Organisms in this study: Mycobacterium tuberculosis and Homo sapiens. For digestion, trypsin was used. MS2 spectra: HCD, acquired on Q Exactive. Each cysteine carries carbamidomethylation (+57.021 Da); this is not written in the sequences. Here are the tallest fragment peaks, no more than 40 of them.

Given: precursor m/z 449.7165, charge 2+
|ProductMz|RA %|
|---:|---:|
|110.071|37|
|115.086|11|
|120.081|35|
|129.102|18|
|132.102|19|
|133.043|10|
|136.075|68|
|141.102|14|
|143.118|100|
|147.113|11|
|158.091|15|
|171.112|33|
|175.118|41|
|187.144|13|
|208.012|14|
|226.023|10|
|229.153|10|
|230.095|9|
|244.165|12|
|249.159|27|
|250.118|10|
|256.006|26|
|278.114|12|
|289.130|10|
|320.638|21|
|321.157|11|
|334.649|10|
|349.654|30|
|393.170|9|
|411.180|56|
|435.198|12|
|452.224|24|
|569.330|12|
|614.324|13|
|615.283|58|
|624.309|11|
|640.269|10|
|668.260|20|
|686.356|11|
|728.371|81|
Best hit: CLHPCVI
Estimated probability: 0.30
Also possible: none found
Ion assignments:
ion	m/z
H immonium	110.071
y1+	132.102
a1+	133.043
b3-H2O+	393.170
b3+	411.180
a5+	640.269
b5+	668.260